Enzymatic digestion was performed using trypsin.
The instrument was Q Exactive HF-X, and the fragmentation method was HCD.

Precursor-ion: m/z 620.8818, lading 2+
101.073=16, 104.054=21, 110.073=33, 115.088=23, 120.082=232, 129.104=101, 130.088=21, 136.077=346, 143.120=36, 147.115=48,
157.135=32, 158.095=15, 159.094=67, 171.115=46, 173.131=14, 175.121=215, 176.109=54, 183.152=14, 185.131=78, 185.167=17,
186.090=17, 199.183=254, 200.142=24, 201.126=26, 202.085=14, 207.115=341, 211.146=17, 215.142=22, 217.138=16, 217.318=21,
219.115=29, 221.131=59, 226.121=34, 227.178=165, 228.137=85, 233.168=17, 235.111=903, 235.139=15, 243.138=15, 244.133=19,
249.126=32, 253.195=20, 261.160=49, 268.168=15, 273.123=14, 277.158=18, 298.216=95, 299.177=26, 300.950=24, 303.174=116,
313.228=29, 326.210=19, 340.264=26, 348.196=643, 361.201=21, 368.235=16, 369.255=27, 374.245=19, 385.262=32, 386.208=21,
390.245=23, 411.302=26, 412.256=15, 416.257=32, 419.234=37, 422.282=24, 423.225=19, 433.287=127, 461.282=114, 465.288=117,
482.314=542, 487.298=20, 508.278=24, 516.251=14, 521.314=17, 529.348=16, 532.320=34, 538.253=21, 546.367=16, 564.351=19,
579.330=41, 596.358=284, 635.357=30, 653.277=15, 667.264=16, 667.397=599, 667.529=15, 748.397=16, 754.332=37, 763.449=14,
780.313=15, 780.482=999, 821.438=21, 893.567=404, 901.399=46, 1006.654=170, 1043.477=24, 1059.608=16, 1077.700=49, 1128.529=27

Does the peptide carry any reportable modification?
No modification to report.

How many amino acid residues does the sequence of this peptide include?
Its length is 11 residues.

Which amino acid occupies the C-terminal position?
Arginine, symbol R.

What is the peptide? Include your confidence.
YALILANPPIR (confidence 0.99)

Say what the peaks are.
136.077 (immonium Y), 157.135 (int(AL-CO)), 158.095 (y1-NH3), 175.121 (y1), 183.152 (int(PI-CO)), 185.131 (int(AL)), 186.090 (int(AN)), 199.183 (int(LI-CO)), 207.115 (a2), 211.146 (int(PI)), 227.178 (int(LI)), 235.111 (b2), 298.216 (int(ALI)), 299.177 (int(LAN)), 340.264 (int(LIL)), 348.196 (b3), 368.235 (y3-NH3), 385.262 (y3), 411.302 (int(ALIL)), 433.287 (a4), 461.282 (b4), 465.288 (y4-NH3), 482.314 (y4), 579.330 (y5-NH3), 596.358 (y5), 667.397 (y6), 763.449 (y7-NH3), 780.482 (y7), 893.567 (y8), 1006.654 (y9), 1077.700 (y10)